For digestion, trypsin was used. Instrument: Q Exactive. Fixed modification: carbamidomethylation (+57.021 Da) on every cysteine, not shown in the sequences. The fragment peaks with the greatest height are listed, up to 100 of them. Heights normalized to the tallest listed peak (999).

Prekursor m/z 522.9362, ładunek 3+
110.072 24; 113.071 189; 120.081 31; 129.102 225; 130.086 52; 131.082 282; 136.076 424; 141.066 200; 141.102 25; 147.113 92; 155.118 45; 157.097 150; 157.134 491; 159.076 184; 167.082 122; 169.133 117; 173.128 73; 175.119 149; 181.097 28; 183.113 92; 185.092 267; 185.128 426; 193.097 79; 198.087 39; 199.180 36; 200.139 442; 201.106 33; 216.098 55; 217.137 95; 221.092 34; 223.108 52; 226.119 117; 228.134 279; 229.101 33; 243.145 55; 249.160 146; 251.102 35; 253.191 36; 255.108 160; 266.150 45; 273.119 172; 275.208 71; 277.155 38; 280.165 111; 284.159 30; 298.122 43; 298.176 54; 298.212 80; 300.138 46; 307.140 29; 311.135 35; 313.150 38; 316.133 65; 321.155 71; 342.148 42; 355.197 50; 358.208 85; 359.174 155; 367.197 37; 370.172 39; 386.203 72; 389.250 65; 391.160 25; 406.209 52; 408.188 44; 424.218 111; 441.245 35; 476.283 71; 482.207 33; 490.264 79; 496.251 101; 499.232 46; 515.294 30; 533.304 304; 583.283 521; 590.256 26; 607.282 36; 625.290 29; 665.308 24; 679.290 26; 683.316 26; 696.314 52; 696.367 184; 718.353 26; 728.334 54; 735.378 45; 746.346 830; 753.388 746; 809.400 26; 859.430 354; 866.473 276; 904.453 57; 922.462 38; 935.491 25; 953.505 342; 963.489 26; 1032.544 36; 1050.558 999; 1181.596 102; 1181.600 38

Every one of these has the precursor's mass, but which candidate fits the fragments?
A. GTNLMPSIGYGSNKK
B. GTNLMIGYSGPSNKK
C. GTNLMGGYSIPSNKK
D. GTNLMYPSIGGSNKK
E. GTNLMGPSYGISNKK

Choose A, GTNLMPSIGYGSNKK. b and y ions with a match: 14 for A, 9 for B, 9 for C, 10 for D and 9 for E.

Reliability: almost certain
Annotated peaks:
129.10	y(1)-18
130.09	y(1)-17
131.08	a(2)
136.08	immonium Y
141.07	b(2)-18
147.11	y(1)
159.08	b(2)
255.11	b(3)-18
273.12	b(3)
275.21	y(2)
280.17	internal-PSI-18
298.12	internal-MPS-18
298.18	internal-PSI
316.13	internal-MPS
355.20	internal-PSIG
358.21	a(4)
359.17	internal-NLM
386.20	b(4)
389.25	y(3)
476.28	y(4)
499.23	b(5)-18
515.29	y(5)-18
533.30	y(5)
683.32	b(7)-18
696.37	y(6)
735.38	y(7)-18
753.39	y(7)
866.47	y(8)
935.49	y(9)-18
953.51	y(9)
1032.54	y(10)-18
1050.56	y(10)
1181.60	y(11)
Likely also present: ALIYSASYR [z=2] - y(1) 175.12, b(2) 185.13, b(3) 298.21, y(4) 496.25, y(5) 583.28, y(6) 746.35, y(7) 859.43